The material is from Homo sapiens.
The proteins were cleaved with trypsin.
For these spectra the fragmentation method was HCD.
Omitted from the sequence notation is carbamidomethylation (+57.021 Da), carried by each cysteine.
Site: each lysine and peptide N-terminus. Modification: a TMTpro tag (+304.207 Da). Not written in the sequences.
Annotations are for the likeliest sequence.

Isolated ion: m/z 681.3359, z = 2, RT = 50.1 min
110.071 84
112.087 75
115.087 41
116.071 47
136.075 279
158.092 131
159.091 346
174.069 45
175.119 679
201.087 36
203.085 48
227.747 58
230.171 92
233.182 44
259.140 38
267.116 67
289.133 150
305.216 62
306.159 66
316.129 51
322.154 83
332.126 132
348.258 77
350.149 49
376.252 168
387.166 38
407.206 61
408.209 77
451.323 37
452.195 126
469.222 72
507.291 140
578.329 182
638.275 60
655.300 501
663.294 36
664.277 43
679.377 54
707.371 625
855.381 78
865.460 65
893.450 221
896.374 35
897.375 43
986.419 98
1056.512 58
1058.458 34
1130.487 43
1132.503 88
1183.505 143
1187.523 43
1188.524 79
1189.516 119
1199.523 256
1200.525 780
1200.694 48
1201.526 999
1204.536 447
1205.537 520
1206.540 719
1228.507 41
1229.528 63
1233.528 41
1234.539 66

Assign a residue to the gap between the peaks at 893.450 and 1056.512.
The peaks are 163.062 apart, matching tyrosine (Y) with residue mass 163.063.

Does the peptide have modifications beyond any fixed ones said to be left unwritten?
No modification to report.

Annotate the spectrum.
y1	175.119
y2	306.159
y3	469.222
y4	655.300
y6	855.381
y7	986.419
b1	376.252
b2	507.291
b3	578.329
b4	707.371
b5	893.450
b6	1056.512
y1-NH3	158.092
y2-NH3	289.133
y3-NH3	452.195
y4-NH3	638.275
a1	348.258
a4	679.377
a5	865.460
int(AE)	201.087
int(MA)	203.085
int(EW)	316.129
int(WY-CO)	322.154
int(MAE)	332.126
int(WY)	350.149
int(AEW)	387.166
immonium R-NH3	112.087
immonium Y	136.075
immonium W	159.091
cleaved tag	305.216

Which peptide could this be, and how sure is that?
AMAEWYMR
Probability correct: 99%
Also possible: -

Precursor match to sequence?
The error is -1.5 ppm relative to the theoretical m/z of 681.3369.